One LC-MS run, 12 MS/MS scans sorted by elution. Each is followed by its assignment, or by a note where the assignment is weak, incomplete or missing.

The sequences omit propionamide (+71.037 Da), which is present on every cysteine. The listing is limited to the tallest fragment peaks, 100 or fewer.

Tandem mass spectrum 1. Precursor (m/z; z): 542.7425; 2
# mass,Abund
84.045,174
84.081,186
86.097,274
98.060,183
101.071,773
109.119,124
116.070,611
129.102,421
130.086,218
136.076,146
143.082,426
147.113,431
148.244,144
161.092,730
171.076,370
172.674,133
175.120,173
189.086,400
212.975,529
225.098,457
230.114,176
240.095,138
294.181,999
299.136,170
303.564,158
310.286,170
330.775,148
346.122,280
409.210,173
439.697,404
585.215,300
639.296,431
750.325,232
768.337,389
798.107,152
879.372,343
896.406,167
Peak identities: y1 at 147.113, y2 at 294.181, y3 at 409.210, y5 at 639.296, y6 at 768.337, y7 at 896.406, b2 at 189.086, y1-18 at 129.102, y1-17 at 130.086, y6-18 at 750.325, y7-17 at 879.372, y7-18(2+) at 439.697, b2-18 at 171.076, b3-18 at 299.136, a2 at 161.092, internal-TQ at 230.114, internal-SE[Methyl]D at 346.122, Imm-E-18 at 84.045, Imm-K-17 at 84.081, Imm-Q at 101.071
Peptide: STQESE[Methyl]DFK
Confidence in the match: high, 85%
Other candidates: something unlisted, very low, 15%
Formula: C45H69N11O20; Precursor mass error: -1.5 ppm; Matched intensity: 64%

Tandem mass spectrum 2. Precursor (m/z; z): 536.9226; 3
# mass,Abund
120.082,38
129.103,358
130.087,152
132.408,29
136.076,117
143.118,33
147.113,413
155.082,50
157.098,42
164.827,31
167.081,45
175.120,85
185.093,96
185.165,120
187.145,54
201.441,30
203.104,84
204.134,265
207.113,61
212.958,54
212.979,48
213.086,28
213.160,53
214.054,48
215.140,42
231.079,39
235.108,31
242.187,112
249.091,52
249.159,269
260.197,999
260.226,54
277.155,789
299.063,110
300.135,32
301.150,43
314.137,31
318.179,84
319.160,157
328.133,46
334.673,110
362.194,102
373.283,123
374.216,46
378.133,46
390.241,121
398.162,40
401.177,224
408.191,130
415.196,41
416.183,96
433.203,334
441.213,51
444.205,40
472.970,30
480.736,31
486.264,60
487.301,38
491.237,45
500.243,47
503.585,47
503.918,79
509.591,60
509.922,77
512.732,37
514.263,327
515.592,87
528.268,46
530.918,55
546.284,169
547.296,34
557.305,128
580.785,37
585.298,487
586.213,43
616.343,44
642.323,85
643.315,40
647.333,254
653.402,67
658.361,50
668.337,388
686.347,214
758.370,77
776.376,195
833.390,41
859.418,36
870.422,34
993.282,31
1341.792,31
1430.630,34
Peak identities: y1 at 147.113, y2 at 204.134, y3 at 319.160, y4 at 433.203, y5 at 546.284, y6 at 647.333, y7 at 776.376, y9(2+) at 512.732, b3 at 401.177, b4 at 514.263, b5 at 585.298, b6 at 686.347, b7 at 833.390, y1-18 at 129.103, y1-17 at 130.087, y3-18 at 301.150, y4-18 at 415.196, y4-17 at 416.183, y7-18 at 758.370, y8-64 at 859.418, y9-64(2+) at 480.736, b6-18 at 668.337, b6-18(2+) at 334.673, b7-18(2+) at 408.191, a4 at 486.264, a5 at 557.305, p-64(3+) at 515.592, p-18(3+) at 530.918, internal-TI-28 at 187.145, internal-TI at 215.140, internal-TM[Oxidation]-18 at 231.079, internal-TM[Oxidation] at 249.091, internal-TM[Oxidation]E at 378.133, internal-TINN[Deamidated] at 444.205
Peptide: RDEIATM[Oxidation]ETINN[Deamidated]GK
Confidence in the match: high, 85%
Other candidates: RDEIATM[Oxidation]ETIN[Deamidated]NGK, very low, 10%
Positional isomers that this scan does not fully resolve.
Formula: C64H109N19O27S; Precursor mass error: -0.1 ppm; Matched intensity: 50%

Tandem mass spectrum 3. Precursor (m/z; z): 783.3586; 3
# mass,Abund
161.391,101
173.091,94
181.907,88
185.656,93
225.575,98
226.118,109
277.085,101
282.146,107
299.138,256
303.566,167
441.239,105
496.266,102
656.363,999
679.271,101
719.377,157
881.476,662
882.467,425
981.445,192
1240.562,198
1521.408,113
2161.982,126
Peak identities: y6 at 656.363, y8 at 881.476, y8(2+) at 441.239, b2 at 277.085, b6 at 679.271, y9-18(2+) at 496.266, internal-TA at 173.091, internal-QP at 226.118, internal-PPS at 282.146
Peptide: M[Oxidation]ESSDIETETAQQPQPPSVEK picked at isotope +1
Confidence in the match: low, 60%
Other candidates: something unlisted, low, 40%

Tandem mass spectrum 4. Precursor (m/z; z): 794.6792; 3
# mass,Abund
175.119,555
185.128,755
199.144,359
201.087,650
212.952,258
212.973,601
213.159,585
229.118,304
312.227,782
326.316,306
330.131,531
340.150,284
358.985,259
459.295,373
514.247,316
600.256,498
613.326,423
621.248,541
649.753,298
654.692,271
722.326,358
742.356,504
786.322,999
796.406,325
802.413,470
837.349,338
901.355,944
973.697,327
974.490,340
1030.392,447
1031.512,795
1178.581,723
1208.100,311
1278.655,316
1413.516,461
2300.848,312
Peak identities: y1 at 175.119, y4 at 600.256, y6 at 786.322, y7 at 901.355, y8 at 1030.392, y10(2+) at 621.248, y11(2+) at 649.753, y12 at 1413.516, b2 at 185.128, b5 at 514.247, b6 at 613.326, b7 at 742.356, y6-64 at 722.326, y7-64 at 837.349, internal-AEE at 330.131
Peptide: ALAEEVEVQDGPNEDGEM[Oxidation]FMR
Confidence in the match: low, 50%
Other candidates: ALAEEVEVQDGPNEDGEMFM[Oxidation]R, low, 45%
Positional isomers that this scan does not fully resolve.

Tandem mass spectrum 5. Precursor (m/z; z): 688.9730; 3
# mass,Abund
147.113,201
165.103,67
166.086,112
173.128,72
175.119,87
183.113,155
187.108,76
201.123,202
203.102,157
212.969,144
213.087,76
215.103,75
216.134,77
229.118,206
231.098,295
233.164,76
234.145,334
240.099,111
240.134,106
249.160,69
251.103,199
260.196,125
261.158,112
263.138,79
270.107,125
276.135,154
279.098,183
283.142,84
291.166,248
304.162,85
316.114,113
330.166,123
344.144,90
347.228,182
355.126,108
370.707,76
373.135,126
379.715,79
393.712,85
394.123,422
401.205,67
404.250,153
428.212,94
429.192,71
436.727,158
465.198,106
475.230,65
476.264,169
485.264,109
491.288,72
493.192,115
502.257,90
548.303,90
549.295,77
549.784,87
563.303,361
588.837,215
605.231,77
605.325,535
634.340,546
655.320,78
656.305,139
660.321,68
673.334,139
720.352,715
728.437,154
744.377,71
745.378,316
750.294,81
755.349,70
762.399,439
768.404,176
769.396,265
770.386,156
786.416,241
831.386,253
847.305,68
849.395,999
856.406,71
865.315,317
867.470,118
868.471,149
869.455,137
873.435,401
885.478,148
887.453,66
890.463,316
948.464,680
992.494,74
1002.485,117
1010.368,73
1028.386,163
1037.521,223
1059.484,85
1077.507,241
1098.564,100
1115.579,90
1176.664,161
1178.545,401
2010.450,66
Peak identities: y1 at 147.113, y2 at 234.145, y3 at 347.228, y4 at 476.264, y5 at 563.303, y6 at 634.340, y7 at 762.399, y8 at 890.463, y9 at 1037.521, b2 at 279.098, b3 at 394.123, b4 at 493.192, b7 at 750.294, b8 at 865.315, b9 at 1028.386, y2-18 at 216.134, y7-18 at 744.377, y7-17 at 745.378, y8-17 at 873.435, y8-18(2+) at 436.727, b8-18 at 847.305, b9-18 at 1010.368, a2 at 251.103, a4 at 465.198, internal-SEL at 330.166, internal-DVE at 344.144, internal-EGAN[Deamidated] at 373.135, internal-ASEL at 401.205, internal-FQQA at 475.230
Peptide: YDDVEGAN[Deamidated]YFQQASELSK
Confidence in the match: high, 90%
Formula: C90H129N21O35; Precursor mass error: +0.6 ppm; Matched intensity: 34%

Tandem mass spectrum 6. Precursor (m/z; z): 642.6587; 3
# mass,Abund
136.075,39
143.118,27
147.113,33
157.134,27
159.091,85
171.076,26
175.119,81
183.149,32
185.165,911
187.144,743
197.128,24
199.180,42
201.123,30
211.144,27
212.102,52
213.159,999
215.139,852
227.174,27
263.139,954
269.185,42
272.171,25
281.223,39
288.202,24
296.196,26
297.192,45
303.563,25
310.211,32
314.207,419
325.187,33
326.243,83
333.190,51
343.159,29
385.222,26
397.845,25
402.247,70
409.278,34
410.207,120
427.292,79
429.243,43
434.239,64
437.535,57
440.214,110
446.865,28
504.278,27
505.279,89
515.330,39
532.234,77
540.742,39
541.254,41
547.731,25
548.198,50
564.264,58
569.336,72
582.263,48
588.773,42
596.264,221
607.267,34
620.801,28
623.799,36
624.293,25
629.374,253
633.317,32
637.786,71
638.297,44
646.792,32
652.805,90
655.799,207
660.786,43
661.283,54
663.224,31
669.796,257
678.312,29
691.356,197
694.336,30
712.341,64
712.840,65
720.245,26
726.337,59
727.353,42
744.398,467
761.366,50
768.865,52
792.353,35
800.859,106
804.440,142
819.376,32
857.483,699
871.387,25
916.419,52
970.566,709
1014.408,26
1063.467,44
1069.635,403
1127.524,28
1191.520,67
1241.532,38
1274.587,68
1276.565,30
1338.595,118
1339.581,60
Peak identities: -
Peptide: no peptide assigned

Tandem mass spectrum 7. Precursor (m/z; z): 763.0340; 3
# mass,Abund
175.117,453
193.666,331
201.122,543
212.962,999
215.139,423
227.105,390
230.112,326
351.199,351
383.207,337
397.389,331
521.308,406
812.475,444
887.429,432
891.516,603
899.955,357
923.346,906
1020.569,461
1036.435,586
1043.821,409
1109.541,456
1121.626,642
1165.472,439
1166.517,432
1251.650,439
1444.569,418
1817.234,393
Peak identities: y4 at 521.308, y7 at 891.516, y8 at 1020.569, y9 at 1121.626, b8 at 923.346, b9 at 1036.435, b10 at 1165.472
Peptide: YDTDHSGFIETEELKNFLK picked at isotope +1
Confidence in the match: high, 90%
Formula: C103H152N24O35; Matched intensity: 33%

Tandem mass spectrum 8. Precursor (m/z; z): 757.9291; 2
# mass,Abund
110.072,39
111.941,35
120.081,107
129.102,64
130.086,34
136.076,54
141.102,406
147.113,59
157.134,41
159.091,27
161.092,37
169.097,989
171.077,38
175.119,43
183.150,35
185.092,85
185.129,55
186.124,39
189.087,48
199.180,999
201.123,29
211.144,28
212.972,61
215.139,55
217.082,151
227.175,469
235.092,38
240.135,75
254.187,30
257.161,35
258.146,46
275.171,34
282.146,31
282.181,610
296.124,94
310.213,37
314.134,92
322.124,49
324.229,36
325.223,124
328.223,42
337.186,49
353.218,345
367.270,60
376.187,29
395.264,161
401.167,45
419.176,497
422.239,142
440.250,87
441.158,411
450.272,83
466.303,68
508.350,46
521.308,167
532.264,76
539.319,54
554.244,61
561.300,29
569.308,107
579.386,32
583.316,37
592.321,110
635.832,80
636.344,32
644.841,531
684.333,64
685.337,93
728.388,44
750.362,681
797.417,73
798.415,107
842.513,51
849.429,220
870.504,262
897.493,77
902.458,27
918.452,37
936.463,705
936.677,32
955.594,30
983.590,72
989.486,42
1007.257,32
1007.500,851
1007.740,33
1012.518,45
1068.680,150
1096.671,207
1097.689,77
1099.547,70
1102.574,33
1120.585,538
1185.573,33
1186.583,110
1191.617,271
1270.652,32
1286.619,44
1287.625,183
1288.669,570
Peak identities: -
Peptide: unassigned

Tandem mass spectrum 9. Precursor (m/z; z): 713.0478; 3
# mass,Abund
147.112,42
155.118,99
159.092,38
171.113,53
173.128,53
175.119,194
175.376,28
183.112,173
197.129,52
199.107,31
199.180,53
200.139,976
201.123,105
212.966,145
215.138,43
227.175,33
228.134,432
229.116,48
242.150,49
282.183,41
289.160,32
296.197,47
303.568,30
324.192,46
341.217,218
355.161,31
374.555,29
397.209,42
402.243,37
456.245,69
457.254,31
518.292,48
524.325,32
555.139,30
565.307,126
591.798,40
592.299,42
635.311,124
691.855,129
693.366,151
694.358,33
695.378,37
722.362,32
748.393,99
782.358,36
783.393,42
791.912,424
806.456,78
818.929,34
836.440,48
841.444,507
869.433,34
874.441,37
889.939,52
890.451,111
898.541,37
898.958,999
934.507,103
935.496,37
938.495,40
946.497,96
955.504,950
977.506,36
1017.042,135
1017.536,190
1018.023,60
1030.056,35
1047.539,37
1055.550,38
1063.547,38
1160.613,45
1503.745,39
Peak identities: y1 at 175.119, y2 at 289.160, y3 at 402.243, y4 at 565.307, y5 at 693.366, y6 at 806.456, y7 at 934.507, y9(2+) at 591.798, y10(2+) at 635.311, y11(2+) at 691.855, y12(2+) at 748.393, y13(2+) at 791.912, y14(2+) at 841.444, y15(2+) at 898.958, y16(2+) at 955.504, b2 at 228.134, b3 at 341.217, b4 at 456.245, y13-17(2+) at 783.393, y15-17(2+) at 890.451, y16-18(2+) at 946.497, b3-17 at 324.192, a2 at 200.139, internal-SL-28 at 173.128, internal-SL-18 at 183.112, internal-LI-28 at 199.180, internal-SL at 201.123, internal-LI at 227.175, internal-ID at 229.116, internal-QL at 242.150, internal-LQYL at 518.292, y9(2+) isotope at 592.299
Peptide: NLIDVSLLSPEQLQYLNR and a sodium ion in place of a proton (+21.982 Da), position not fixed by the fragments
Confidence in the match: high, 90%

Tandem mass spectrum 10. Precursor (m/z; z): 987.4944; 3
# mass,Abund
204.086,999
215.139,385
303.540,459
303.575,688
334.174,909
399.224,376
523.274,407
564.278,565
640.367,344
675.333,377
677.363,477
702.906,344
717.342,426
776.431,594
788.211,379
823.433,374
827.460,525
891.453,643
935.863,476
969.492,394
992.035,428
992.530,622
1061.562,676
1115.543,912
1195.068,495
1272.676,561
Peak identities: y5 at 677.363, y6 at 776.431, y7 at 891.453, y9 at 1061.562, b3 at 334.174, b5 at 564.278, b10 at 1115.543, y7-64 at 827.460
Peptide: YGLVMTEAHLPSQ[Deamidated]TLEQGLDVLEIM[Oxidation]R
Confidence in the match: low, 40%
Other candidates: YGLVMTEAHLPSQTLEQ[Deamidated]GLDVLEIM[Oxidation]R, very low, 35%; YGLVMTEAHLPSQTLEQGLDVLEIM[Oxidation]R picked at isotope +1, very low, 10%
The 1 Da shift has two readings: isotope or deamidation.

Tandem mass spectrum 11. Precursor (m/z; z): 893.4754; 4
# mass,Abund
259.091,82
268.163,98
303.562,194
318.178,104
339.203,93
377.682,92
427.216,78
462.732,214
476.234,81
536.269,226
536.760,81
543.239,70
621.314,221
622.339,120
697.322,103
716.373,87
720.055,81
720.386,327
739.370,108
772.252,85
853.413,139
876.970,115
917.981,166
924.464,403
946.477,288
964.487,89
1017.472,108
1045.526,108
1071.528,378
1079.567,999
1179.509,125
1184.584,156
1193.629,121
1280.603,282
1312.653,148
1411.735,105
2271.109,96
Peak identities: y10 at 1280.603, y19(2+) at 1079.567, y19(3+) at 720.055, b6(2+) at 377.682, b7 at 853.413, b7(2+) at 427.216, b8 at 924.464, b8(2+) at 462.732, b9 at 1071.528, b9(2+) at 536.269, b11(2+) at 621.314, b12 at 1312.653, b13 at 1411.735, b23(2+) at 1193.629, p-64(4+) at 876.970, internal-AVP at 268.163, internal-VAF at 318.178, y19(3+) isotope at 720.386
Peptide: HIVEQM[Oxidation]VAFIGAVPGIGPSLQKPFQEYLEAQR picked at isotope +2
Confidence in the match: moderate, 80%
Other candidates: HIVEQM[Oxidation]VAFIGAVPGIGPSLQ[Deamidated]KPFQEYLEAQR picked at isotope +1, very low, 5%; something unlisted, very low, 15%
The 1 Da shift has two readings: isotope or deamidation.

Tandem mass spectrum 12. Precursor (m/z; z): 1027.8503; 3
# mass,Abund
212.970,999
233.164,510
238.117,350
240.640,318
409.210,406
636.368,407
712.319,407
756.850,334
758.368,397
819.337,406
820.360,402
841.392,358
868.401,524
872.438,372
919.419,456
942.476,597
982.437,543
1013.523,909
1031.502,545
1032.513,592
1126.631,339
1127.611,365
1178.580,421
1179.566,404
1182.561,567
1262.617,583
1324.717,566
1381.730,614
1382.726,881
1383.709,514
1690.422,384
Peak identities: y3 at 409.210, y6 at 758.368, y8 at 942.476, y9 at 1013.523, y10 at 1126.631, y12 at 1324.717, y13 at 1381.730, b10 at 1031.502, b11 at 1178.580, b10 isotope at 1032.513, y13 isotope at 1382.726
Peptide: VPAGSYDLDLFTMTWGPTIAALSYVFDK picked at isotope +3
Confidence in the match: high, 90%
Formula: C145H212N30O42S; Matched intensity: 41%

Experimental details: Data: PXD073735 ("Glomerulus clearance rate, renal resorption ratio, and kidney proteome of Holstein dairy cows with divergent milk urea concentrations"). The sample originates from Bos taurus. Sample conditions: strain: German Holstein; material: kidney cortex and medulla; medium: total mixed ration, 15% crude protein. Protease used: trypsin. Source instrument: Q Exactive HF.